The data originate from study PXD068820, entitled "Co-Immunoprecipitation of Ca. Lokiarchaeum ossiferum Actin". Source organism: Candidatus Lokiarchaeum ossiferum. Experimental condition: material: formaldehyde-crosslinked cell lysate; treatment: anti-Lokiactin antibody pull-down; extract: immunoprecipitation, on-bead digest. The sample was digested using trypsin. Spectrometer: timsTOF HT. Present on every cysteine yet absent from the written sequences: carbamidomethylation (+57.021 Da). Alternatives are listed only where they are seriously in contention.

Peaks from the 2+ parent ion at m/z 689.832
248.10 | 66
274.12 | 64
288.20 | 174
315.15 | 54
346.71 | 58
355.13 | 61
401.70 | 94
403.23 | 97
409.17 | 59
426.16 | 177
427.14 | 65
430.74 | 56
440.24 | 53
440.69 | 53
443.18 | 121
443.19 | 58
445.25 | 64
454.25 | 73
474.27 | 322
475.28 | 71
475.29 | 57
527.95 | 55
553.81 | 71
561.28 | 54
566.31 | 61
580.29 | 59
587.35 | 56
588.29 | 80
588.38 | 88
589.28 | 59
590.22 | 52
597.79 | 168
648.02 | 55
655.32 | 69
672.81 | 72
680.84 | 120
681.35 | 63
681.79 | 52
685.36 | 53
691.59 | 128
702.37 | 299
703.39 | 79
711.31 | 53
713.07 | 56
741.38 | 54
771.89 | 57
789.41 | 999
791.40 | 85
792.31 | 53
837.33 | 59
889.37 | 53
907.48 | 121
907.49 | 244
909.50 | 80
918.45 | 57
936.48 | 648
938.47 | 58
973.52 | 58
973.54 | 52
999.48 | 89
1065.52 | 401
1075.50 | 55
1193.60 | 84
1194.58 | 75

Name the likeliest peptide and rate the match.
ANQEFSDIADIR
Match confidence: almost certain
Not ruled out: none in contention

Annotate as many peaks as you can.
288.20 y2, 403.23 y3, 426.16 b4-NH3, 443.19 b4, 474.27 y4, 587.35 y5, 588.29 y10-H2O^2, 680.84 p-H2O^2, 685.36 y6-NH3, 702.37 y6, 789.41 y7, 792.31 b7, 936.48 y8, 1065.52 y9, 1193.60 y10

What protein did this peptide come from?
Long-chain-fatty-acyl-CoA reductase (NEF87_003607, A0ABY6HWV7), residues 186 to 197.

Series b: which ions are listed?
b4 and b7.

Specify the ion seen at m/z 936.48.
m/z 936.48 represents y8, namely the last 8 residues (FSDIADIR), charge 1+.

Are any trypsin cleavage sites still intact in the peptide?
Count: 0.